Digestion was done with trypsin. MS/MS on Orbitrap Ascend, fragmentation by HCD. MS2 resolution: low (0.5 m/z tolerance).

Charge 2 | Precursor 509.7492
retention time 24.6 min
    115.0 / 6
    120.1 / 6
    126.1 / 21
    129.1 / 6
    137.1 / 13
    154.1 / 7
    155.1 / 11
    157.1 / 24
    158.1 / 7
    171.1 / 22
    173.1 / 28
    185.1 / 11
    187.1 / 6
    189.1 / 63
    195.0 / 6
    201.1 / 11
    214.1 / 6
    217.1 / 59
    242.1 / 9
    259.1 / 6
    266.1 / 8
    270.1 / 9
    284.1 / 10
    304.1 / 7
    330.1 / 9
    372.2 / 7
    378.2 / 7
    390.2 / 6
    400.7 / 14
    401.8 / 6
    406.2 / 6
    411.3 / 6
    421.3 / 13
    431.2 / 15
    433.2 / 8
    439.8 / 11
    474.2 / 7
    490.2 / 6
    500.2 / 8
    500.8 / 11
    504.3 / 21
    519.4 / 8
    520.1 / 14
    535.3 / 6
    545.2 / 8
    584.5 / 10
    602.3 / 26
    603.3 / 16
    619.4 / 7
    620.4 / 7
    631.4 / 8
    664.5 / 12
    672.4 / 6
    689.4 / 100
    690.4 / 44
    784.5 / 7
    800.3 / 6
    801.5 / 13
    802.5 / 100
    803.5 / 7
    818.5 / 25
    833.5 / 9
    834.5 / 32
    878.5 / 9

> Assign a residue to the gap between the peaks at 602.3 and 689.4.
A residue mass of 87.0, that of serine (S), matches the observed gap of 87.1.

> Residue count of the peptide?
It contains 9 residues.

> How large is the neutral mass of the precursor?
Taking the proton mass 1.00728 off the m/z and then multiplying by 2 gives 1017.484 Da.

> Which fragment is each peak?
y1	155.1
y2	284.1
y3	431.2
y4	545.2
y5	602.3
y6	689.4
y7	802.5
b2	217.1
b3	330.1
b5	474.2
y1-H2O	137.1
y2-H2O	266.1
y6-NH3	672.4
y7-H2O	784.5
a2	189.1
p-H2O^2+	500.8
immonium F	120.1
y6 iso1	690.4
y7 iso1	803.5

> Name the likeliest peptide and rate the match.
SELSGNFEK[Label:13C(6)15N(2)], probability 0.99

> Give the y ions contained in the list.
y1, y2, y3, y4, y5, y6 and y7.